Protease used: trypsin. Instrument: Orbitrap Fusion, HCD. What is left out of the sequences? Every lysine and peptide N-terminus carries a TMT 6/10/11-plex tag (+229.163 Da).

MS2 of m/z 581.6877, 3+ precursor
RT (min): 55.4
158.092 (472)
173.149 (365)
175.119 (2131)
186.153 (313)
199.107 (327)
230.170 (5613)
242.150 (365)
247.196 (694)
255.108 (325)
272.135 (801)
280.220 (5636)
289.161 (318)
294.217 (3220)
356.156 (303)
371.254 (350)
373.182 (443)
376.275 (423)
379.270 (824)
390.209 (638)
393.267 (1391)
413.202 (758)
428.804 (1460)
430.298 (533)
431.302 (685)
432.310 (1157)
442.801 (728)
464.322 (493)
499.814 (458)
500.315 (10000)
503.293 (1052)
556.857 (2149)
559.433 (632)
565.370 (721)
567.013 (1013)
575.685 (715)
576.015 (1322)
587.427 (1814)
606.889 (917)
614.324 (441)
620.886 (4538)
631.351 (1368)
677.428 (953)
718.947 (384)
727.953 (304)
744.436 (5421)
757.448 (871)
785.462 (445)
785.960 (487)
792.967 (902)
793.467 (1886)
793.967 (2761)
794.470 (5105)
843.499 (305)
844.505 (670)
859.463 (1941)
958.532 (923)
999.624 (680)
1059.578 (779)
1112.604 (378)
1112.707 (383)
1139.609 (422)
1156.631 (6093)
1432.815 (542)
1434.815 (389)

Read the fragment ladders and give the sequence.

The precursor's neutral mass is 1742.041 Da, given m/z 581.6877 and charge 3+.

y ions, from the C-terminus, starting at water plus a proton (19.018):
y1 175.119: +156.101 = R
y2 289.161: +114.042 = N
y3 390.209: +101.048 = T
y4 503.293: +113.084 = L/I
y5 631.351: +128.058 = Q
y6 744.436: +113.085 = L/I
y7 859.463: +115.027 = D
y8 958.532: +99.069 = V
y9 1059.578: +101.046 = T
y10 1156.631: +97.053 = P
Last y -> MH+ (whole peptide): 586.42 = K(+229.16) with the terminal +229.16

Start at 1.007 (a proton) and follow the b series from the N-terminus:
b1 587.427: +586.420 = K(+229.16) with the terminal +229.16
b 999.624: +412.197 = unidentified residues
b 1112.707: +113.083 = L/I

Peptide matched to the spectrum: KPTVDIQLTNR, computed mass 1742.046 Da. These steps cannot tell L from I.

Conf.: very high
Assignments:
158.092 → y1-NH3+
175.119 → y1+
199.107 → internal PT
230.170 → tag ion
242.150 → internal IQ
272.135 → y2-NH3+
289.161 → y2+
294.217 → b1++
373.182 → y3-NH3+
390.209 → y3+
393.267 → b3++
413.202 → internal PTVD
442.801 → b4++
500.315 → b5++
503.293 → y4+
556.857 → b6++
559.433 → a1+
575.685 → precursor-H2O+++
576.015 → precursor-NH3+++
587.427 → b1+
614.324 → y5-NH3+
620.886 → b7++
631.351 → y5+
677.428 → b8++
718.947 → b9-H2O++
727.953 → b9++
744.436 → y6+
859.463 → y7+
958.532 → y8+
999.624 → b5+
1059.578 → y9+
1112.707 → b6+
1139.609 → y10-NH3+
1156.631 → y10+